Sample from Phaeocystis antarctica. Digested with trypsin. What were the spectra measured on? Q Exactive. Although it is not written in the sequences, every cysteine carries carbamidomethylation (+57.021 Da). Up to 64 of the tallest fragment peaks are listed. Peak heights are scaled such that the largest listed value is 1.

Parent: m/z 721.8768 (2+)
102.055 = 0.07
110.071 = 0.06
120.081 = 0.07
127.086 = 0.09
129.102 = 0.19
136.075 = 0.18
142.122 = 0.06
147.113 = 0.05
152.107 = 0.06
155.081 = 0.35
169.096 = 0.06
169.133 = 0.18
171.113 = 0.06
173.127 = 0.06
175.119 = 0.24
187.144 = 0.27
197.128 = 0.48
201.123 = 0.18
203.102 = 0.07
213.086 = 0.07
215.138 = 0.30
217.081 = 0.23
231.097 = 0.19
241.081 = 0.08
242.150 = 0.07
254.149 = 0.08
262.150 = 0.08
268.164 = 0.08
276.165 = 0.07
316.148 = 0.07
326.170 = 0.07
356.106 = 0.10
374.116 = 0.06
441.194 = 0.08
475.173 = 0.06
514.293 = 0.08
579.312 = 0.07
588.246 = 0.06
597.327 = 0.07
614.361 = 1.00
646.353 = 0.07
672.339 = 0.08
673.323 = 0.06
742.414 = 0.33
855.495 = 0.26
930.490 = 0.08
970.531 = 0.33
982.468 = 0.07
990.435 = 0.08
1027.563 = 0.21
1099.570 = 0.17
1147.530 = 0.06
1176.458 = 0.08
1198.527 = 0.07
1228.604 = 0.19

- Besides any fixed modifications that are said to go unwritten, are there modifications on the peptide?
  No modifications to list.

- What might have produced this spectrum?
  LTEEDIQPQLTR (0.99)

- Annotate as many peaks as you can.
  175.119: y(1), 276.165: y(2), 614.361: y(5), 742.414: y(6), 855.495: y(7), 970.531: y(8), 1099.570: y(9), 1228.604: y(10), 215.138: b(2), 588.246: b(5), 597.327: y(5)-NH3, 197.128: b(2)-H2O, 326.170: b(3)-H2O, 187.144: a(2), 203.102: int. TE-CO, 213.086: int. TE-H2O, 231.097: int. TE, 242.150: int. IQ, 356.106: int. EED-H2O, 374.116: int. EED, 102.055: imm(E)